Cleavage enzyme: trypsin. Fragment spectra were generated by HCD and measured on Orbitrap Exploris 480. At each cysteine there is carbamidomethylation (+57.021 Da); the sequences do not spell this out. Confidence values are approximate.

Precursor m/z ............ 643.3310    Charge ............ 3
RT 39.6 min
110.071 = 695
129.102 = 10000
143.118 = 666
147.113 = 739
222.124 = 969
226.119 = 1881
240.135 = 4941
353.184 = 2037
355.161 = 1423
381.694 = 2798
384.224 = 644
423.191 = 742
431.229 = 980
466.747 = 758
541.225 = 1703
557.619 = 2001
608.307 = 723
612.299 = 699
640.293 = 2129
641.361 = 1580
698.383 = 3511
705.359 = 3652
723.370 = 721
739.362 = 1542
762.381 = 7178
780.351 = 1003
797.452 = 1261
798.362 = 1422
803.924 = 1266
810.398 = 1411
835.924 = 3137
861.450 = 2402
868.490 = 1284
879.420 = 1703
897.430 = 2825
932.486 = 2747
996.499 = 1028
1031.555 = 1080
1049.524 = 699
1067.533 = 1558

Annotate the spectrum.
y1 = 147.113; y3 = 423.191; y5 = 608.307; y6 = 705.359; y6^2 = 353.184; y7 = 762.381; y7^2 = 381.694; y8 = 861.450; y8^2 = 431.229; y9 = 932.486; y9^2 = 466.747; y10 = 1031.555; y14^2 = 723.370; y16^2 = 835.924; y16^3 = 557.619; b5 = 612.299; b7 = 798.362; b8 = 897.430; b9 = 996.499; b10 = 1067.533; y1-H2O = 129.102; y6-CH4SO = 641.361; y7-CH4SO = 698.383; y8-CH4SO = 797.452; y9-CH4SO = 868.490; y16-CH4SO^2 = 803.924; b2-H2O = 240.135; b7-H2O = 780.351; b8-H2O = 879.420; b10-H2O = 1049.524; int. PQ = 226.119; int. PQE = 355.161; int. PQEGE = 541.225; int. PQEGEV = 640.293

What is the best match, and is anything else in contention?
EKPQEGEVVAVGPGKM[+15.9949]EK
Reliability: very high